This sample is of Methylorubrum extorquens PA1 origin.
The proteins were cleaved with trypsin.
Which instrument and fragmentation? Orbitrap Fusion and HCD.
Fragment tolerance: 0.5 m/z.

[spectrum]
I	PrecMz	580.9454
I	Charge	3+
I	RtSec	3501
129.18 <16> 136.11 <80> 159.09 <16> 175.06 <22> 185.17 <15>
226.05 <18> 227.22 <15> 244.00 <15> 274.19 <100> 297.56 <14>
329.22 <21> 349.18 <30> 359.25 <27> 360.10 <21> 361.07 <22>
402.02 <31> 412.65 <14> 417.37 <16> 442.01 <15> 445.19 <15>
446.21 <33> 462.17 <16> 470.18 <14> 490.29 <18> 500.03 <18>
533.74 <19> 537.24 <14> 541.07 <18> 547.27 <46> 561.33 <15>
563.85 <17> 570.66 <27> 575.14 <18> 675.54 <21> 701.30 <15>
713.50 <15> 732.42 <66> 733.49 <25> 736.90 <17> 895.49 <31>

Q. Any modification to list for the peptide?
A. No, nothing to report.

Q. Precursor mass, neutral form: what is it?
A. 1739.814 Da, obtained as 3 × (m/z − 1.00728).

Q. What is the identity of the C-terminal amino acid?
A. It is arginine (R).

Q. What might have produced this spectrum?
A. {"SAITNMDIYGQTGDVR": "99%"}

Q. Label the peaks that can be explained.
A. imm Y at 136.11 | b2 at 159.09 | y1 at 175.06 | y2 at 274.19 | y4 at 446.21 | b10^2 at 533.74 | y5 at 547.27 | precursor-H2O^3 at 575.14 | y7 at 732.42 | y7 M+1 at 733.49 | y8 at 895.49

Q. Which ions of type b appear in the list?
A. b2 and b10.

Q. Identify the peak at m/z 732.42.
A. It is y7 at m/z 732.42: the last 7 residues (GQTGDVR), charge 1+.

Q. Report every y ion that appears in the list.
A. y1, y2, y4, y5, y7 and y8.